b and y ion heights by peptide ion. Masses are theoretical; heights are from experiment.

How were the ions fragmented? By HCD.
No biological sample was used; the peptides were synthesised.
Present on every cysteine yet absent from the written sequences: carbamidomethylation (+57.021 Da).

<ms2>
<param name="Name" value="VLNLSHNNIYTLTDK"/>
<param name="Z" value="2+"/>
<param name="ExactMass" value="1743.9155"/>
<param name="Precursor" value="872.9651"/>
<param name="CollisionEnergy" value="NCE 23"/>
<ions>
  <Peak x="766.8888" int="100" ann="y13(2+)"/>
  <Peak x="327.2027" int="55" ann="b3"/>
  <Peak x="1305.6433" int="55" ann="y11"/>
  <Peak x="363.1874" int="53" ann="y3"/>
  <Peak x="1081.5524" int="40" ann="y9"/>
  <Peak x="1218.6113" int="40" ann="y10"/>
  <Peak x="1005.5476" int="36" ann="b9"/>
  <Peak x="577.3192" int="35" ann="y5"/>
  <Peak x="740.3825" int="29" ann="y6"/>
  <Peak x="1168.6110" int="27" ann="b10"/>
  <Peak x="147.1128" int="22" ann="y1"/>
  <Peak x="262.1397" int="22" ann="y2"/>
  <Peak x="440.2867" int="20" ann="b4"/>
  <Peak x="476.2715" int="20" ann="y4"/>
  <Peak x="709.8674" int="20" ann="y12(2+)"/>
  <Peak x="823.4308" int="20" ann="y14(2+)"/>
  <Peak x="778.4206" int="15" ann="b7"/>
  <Peak x="1382.7427" int="15" ann="b12"/>
  <Peak x="213.1598" int="13" ann="b2"/>
  <Peak x="527.3188" int="13" ann="b5"/>
  <Peak x="609.8093" int="13" ann="y10(2+)"/>
  <Peak x="967.5095" int="13" ann="y8"/>
  <Peak x="1598.8173" int="13" ann="b14"/>
  <Peak x="653.3253" int="11" ann="y11(2+)"/>
  <Peak x="742.3988" int="11" ann="b13(2+)"/>
  <Peak x="1418.7274" int="11" ann="y12"/>
  <Peak x="1483.7904" int="11" ann="b13"/>
  <Peak x="1269.6586" int="9" ann="b11"/>
  <Peak x="1532.7704" int="9" ann="y13"/>
  <Peak x="853.4666" int="7" ann="y7"/>
  <Peak x="892.4636" int="7" ann="b8"/>
  <Peak x="584.8091" int="4" ann="b10(2+)"/>
</ions>
</ms2>

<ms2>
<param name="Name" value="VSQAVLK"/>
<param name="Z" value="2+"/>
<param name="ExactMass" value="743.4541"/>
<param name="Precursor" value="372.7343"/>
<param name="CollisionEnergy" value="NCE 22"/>
<ions>
  <Peak x="645.3930" int="100" ann="y6"/>
  <Peak x="558.3610" int="37" ann="y5"/>
  <Peak x="187.1077" int="19" ann="b2"/>
  <Peak x="430.3024" int="12" ann="y4"/>
  <Peak x="147.1128" int="8" ann="y1"/>
  <Peak x="260.1969" int="7" ann="y2"/>
  <Peak x="386.2034" int="4" ann="b4"/>
  <Peak x="323.2001" int="3" ann="y6(2+)"/>
  <Peak x="359.2653" int="3" ann="y3"/>
  <Peak x="279.6841" int="2" ann="y5(2+)"/>
  <Peak x="485.2718" int="1" ann="b5"/>
</ions>
</ms2>

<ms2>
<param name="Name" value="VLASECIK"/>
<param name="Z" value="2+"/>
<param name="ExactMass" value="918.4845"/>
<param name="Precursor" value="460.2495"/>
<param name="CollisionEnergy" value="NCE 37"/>
<ions>
  <Peak x="707.3392" int="100" ann="y6"/>
  <Peak x="420.2275" int="45" ann="y3"/>
  <Peak x="213.1598" int="41" ann="b2"/>
  <Peak x="636.3021" int="41" ann="y5"/>
  <Peak x="820.4233" int="22" ann="y7"/>
  <Peak x="260.1969" int="21" ann="y2"/>
  <Peak x="549.2701" int="16" ann="y4"/>
  <Peak x="147.1128" int="14" ann="y1"/>
  <Peak x="284.1969" int="2" ann="b3"/>
</ions>
</ms2>

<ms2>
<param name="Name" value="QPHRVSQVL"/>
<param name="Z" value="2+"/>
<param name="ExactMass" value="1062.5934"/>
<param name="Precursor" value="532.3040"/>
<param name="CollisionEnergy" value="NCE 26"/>
<ions>
  <Peak x="419.7483" int="100" ann="y7(2+)"/>
  <Peak x="838.4894" int="67" ann="y7"/>
  <Peak x="231.1703" int="33" ann="y2"/>
  <Peak x="466.7567" int="33" ann="b8(2+)"/>
  <Peak x="132.1019" int="17" ann="y1"/>
  <Peak x="468.2747" int="17" ann="y8(2+)"/>
  <Peak x="701.4304" int="15" ann="y6"/>
  <Peak x="353.1932" int="10" ann="b6(2+)"/>
  <Peak x="417.2225" int="10" ann="b7(2+)"/>
  <Peak x="446.2609" int="8" ann="y4"/>
  <Peak x="833.4377" int="8" ann="b7"/>
  <Peak x="226.1186" int="6" ann="b2"/>
  <Peak x="359.2289" int="6" ann="y3"/>
  <Peak x="545.3293" int="4" ann="y5"/>
  <Peak x="618.3470" int="4" ann="b5"/>
  <Peak x="705.3791" int="4" ann="b6"/>
  <Peak x="932.5061" int="4" ann="b8"/>
  <Peak x="935.5421" int="4" ann="y8"/>
</ions>
</ms2>

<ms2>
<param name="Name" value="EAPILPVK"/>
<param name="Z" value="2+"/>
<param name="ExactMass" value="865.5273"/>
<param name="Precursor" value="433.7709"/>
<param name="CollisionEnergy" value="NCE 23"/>
<ions>
  <Peak x="333.7311" int="100" ann="y6(2+)"/>
  <Peak x="343.2340" int="24" ann="y3"/>
  <Peak x="666.4549" int="19" ann="y6"/>
  <Peak x="456.3181" int="12" ann="y4"/>
  <Peak x="569.4021" int="5" ann="y5"/>
  <Peak x="201.0870" int="4" ann="b2"/>
  <Peak x="147.1128" int="3" ann="y1"/>
  <Peak x="369.2496" int="1" ann="y7(2+)"/>
</ions>
</ms2>

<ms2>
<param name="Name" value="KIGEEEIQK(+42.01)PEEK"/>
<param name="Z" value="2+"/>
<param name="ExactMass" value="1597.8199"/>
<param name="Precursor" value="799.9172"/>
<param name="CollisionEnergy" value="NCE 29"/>
<ions>
  <Peak x="800.4149" int="100" ann="y6"/>
  <Peak x="502.2508" int="16" ann="y4"/>
  <Peak x="1097.5837" int="5" ann="b9"/>
  <Peak x="1357.6482" int="5" ann="y11"/>
  <Peak x="276.1554" int="3" ann="y2"/>
  <Peak x="672.3563" int="3" ann="y5"/>
  <Peak x="799.4196" int="2" ann="b7"/>
  <Peak x="913.4989" int="2" ann="y7"/>
  <Peak x="927.4782" int="2" ann="b8"/>
  <Peak x="1042.5415" int="2" ann="y8"/>
  <Peak x="1171.5841" int="2" ann="y9"/>
  <Peak x="1470.7322" int="2" ann="y12"/>
  <Peak x="147.1128" int="1" ann="y1"/>
  <Peak x="242.1863" int="1" ann="b2"/>
  <Peak x="686.3356" int="1" ann="b6"/>
  <Peak x="1323.6791" int="1" ann="b11"/>
</ions>
</ms2>

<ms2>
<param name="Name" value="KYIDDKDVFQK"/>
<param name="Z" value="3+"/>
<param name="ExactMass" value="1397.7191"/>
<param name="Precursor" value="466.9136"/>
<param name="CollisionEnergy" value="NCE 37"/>
<ions>
  <Peak x="636.3351" int="100" ann="y5"/>
  <Peak x="422.2398" int="94" ann="y3"/>
  <Peak x="147.1128" int="88" ann="y1"/>
  <Peak x="275.1714" int="53" ann="y2"/>
  <Peak x="521.3082" int="53" ann="y4"/>
  <Peak x="994.4840" int="53" ann="y8"/>
  <Peak x="520.2766" int="35" ann="b4"/>
  <Peak x="635.3035" int="29" ann="b5"/>
  <Peak x="879.4570" int="29" ann="y7"/>
  <Peak x="292.1656" int="24" ann="b2"/>
  <Peak x="440.2322" int="24" ann="y7(2+)"/>
  <Peak x="764.4301" int="24" ann="y6"/>
  <Peak x="382.7187" int="18" ann="y6(2+)"/>
  <Peak x="405.2496" int="18" ann="b3"/>
  <Peak x="497.7456" int="18" ann="y8(2+)"/>
  <Peak x="439.7163" int="12" ann="b7(2+)"/>
  <Peak x="554.2877" int="12" ann="y9(2+)"/>
  <Peak x="763.3985" int="12" ann="b6"/>
  <Peak x="878.4254" int="12" ann="b7"/>
  <Peak x="1107.5681" int="12" ann="y9"/>
</ions>
</ms2>

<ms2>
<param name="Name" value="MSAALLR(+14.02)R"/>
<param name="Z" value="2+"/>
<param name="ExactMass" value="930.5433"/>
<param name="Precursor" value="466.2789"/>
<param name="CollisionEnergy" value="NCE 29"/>
<ions>
  <Peak x="175.1190" int="100" ann="y1"/>
  <Peak x="400.7587" int="63" ann="y7(2+)"/>
  <Peak x="757.4389" int="60" ann="b7"/>
  <Peak x="219.0798" int="35" ann="b2"/>
  <Peak x="357.2427" int="35" ann="y6(2+)"/>
  <Peak x="290.1169" int="33" ann="b3"/>
  <Peak x="361.1540" int="21" ann="b4"/>
  <Peak x="571.4039" int="21" ann="y4"/>
  <Peak x="713.4781" int="21" ann="y6"/>
  <Peak x="800.5101" int="20" ann="y7"/>
  <Peak x="642.4410" int="17" ann="y5"/>
  <Peak x="458.3198" int="14" ann="y3"/>
  <Peak x="345.2357" int="12" ann="y2"/>
  <Peak x="321.7241" int="6" ann="y5(2+)"/>
  <Peak x="474.2381" int="5" ann="b5"/>
</ions>
</ms2>